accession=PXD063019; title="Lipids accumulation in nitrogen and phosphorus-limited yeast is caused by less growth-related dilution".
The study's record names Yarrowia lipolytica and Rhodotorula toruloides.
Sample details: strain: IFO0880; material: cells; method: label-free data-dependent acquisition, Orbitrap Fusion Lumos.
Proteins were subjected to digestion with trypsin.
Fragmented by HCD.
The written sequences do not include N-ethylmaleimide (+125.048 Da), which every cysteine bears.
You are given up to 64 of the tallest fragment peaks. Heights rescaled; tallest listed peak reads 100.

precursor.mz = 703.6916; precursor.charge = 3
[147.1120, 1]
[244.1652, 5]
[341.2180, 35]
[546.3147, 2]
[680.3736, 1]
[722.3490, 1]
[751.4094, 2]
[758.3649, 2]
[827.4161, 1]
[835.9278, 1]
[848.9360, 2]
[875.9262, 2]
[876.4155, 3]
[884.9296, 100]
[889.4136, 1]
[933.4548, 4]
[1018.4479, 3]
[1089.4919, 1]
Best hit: RTEEIEMEAPTRPLDPPK
Confidence: almost certain, 99%
PTMs: none | Formula: C90H149N25O31S | Calculated monoisotopic mass: 2108.0572 Da | Error: -2.0 ppm | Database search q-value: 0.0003 | Neutral mass: 2108.053 Da
Fragment matches:
884.9296  b15^2+
341.2180  y3
244.1652  y2
933.4548  b16^2+
1018.4479  b8
876.4155  b15-NH3^2+
758.3649  b6
546.3147  y10^2+
875.9262  b15-H2O^2+
889.4136  b7
1089.4919  b9
680.3736  internal PTRPLD
827.4161  b14^2+
722.3490  b12^2+
147.1120  y1